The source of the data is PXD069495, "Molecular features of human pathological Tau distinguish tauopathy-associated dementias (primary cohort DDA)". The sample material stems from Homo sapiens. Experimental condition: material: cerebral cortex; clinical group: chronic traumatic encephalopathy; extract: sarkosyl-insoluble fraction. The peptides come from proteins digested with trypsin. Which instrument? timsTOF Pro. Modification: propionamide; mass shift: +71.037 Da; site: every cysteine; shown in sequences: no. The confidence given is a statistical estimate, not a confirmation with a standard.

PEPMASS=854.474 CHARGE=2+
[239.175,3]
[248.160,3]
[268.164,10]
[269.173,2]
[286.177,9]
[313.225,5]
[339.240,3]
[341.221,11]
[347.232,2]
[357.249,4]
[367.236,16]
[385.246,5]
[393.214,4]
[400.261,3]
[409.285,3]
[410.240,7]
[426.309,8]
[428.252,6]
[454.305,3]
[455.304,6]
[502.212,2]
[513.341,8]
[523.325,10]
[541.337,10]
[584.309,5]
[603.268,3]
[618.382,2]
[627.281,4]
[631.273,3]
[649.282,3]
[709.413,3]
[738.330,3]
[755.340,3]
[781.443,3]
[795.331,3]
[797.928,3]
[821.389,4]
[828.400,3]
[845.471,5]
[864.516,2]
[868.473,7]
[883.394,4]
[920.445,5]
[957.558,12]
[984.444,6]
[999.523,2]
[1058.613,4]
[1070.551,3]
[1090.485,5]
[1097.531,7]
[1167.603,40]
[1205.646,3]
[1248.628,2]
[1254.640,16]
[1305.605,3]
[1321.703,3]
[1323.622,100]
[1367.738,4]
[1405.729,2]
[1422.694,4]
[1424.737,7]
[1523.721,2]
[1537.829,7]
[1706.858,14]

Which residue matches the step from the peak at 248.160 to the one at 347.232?
For a gap of 99.072, the match is valine (V), with residue mass 99.068.

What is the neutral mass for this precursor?
Mass (neutral) 1706.933 Da, computed as (m/z − 1.00728) × 2.

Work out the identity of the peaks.
ion	m/z
y2	248.160
a4	313.225
b4	341.221
y3	347.232
int(ALVT)	385.246
a5	426.309
b5	454.305
y5-18	513.341
b6-18	523.325
b6	541.337
y11^2+	584.309
y6	618.382
b8	709.413
y7	781.443
y16^2+	797.928
parent-18^2+	845.471
y8	868.473
y9	999.523
y10	1070.551
y11	1167.603
b13	1248.628
y12	1254.640
y13	1367.738
y14	1424.737
y15	1537.829

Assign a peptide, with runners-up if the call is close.
IGIGLSPAMSYSALVTK (confidence 99%)